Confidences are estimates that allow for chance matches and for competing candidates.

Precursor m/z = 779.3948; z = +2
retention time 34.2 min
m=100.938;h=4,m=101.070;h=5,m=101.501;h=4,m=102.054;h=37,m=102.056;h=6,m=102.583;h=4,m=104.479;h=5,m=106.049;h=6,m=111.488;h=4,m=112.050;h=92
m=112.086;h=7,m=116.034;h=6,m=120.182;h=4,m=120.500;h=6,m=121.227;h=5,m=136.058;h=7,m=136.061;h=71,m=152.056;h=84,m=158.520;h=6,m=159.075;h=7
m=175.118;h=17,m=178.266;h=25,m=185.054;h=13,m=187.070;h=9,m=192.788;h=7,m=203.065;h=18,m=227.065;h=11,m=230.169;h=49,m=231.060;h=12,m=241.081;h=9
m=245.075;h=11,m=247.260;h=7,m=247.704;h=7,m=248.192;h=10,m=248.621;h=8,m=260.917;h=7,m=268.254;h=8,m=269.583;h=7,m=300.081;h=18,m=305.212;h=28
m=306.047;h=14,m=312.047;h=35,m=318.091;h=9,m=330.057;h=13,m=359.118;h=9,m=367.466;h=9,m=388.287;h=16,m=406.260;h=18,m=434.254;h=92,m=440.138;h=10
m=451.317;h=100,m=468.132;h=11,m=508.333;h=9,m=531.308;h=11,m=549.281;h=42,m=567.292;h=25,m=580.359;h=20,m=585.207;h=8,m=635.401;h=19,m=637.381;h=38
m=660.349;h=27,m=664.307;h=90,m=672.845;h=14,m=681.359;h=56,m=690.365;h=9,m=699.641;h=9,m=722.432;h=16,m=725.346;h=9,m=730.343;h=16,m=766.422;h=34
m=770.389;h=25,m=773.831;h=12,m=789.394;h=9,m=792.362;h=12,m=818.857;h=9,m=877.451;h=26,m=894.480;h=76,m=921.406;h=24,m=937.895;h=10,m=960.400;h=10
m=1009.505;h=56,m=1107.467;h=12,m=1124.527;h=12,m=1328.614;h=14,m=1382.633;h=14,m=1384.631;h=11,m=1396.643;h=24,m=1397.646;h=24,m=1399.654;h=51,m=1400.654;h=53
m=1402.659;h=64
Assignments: 451.32 [y1+ +K(+304.21)], 580.36 [y2+ +E], 637.38 [y3+ +G], 766.42 [y4+ +E], 894.48 [y5+ +Q], 1009.51 [y6+ +D], 1124.53 [y7+ +D], 434.25 [b1+ +(+304.21)-E], 549.28 [b2+ +D], 664.31 [b3+ +D], 792.36 [b4+ +Q], 921.41 [b5+ +E], 1107.47 [b7+ +GE], 877.45 [y5-NH3+], 406.26 [a1+], 770.39 [precursor-H2O++], 359.12 [internal DDQ], 101.07 [imm Q], 102.05 [imm E], 305.21 [intact tag]
Likeliest peptide: (+304.21)-EDDQEGEK(+304.21)
Confidence in the match: 0.99
Chemical formula: C52[13C]14H106N12[15N]4O26 | Error: -4.2 ppm | Share of listed intensity explained: 38% | Backbone bonds with an ion: 7 of 7 | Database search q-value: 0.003 | Observed mass: 1556.775 Da | Residues whose order the peaks leave open: none

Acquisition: Sample details: fraction: 1. Protein digestion was performed with trypsin. Fragmentation by HCD.